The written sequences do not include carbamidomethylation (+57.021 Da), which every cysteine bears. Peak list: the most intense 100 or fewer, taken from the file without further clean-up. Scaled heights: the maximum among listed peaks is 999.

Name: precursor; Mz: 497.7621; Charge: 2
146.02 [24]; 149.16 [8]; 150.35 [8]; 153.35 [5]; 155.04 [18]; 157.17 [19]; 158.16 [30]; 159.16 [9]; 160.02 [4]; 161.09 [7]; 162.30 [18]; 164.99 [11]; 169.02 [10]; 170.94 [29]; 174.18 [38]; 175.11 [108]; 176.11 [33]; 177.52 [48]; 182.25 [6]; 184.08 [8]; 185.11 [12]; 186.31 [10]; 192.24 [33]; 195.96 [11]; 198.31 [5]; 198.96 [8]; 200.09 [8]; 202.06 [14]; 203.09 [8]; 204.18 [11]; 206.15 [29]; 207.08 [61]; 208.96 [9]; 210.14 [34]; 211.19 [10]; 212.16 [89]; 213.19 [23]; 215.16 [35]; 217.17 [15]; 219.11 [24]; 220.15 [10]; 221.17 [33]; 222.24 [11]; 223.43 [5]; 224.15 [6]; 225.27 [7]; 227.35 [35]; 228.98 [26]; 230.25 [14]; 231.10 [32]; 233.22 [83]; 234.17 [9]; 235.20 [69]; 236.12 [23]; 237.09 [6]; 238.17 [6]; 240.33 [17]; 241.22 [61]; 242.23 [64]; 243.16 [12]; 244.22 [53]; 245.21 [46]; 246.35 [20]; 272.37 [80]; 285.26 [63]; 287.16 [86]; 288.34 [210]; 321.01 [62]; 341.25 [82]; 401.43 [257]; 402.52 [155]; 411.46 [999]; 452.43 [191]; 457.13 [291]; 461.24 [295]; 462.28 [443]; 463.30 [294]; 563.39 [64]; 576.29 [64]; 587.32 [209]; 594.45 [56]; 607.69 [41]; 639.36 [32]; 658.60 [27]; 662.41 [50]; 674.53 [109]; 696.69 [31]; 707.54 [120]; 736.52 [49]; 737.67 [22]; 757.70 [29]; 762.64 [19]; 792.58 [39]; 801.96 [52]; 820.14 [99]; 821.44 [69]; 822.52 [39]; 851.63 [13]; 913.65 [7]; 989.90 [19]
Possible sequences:
* (ac)-MFSWLIR (confidence 0.50)
* (ac)-MFSWLLR (confidence 0.50)
The sequence fits with Ile and with Leu.
Observed mass: 993.510 Da
What each peak is (first sequence):
  146.02 a1
  158.16 y1-NH3
  174.18 b1
  175.11 y1
  288.34 y2
  401.43 y3
  411.46 y6^2
  576.29 b4-H2O
  587.32 y4
  594.45 b4
  674.53 y5
  707.54 b5
  821.44 y6
  822.52 y6 isotope

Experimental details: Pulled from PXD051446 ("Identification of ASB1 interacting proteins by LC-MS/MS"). Sample species: Mus musculus. Experimental condition: material: testis; treatment: anti-ASB1 immunoprecipitation; extract: immunoprecipitate, in-gel tryptic digest. The protease here was trypsin. Source instrument: LTQ Orbitrap Velos. Fragment masses are of low resolution, good to about 0.5 m/z.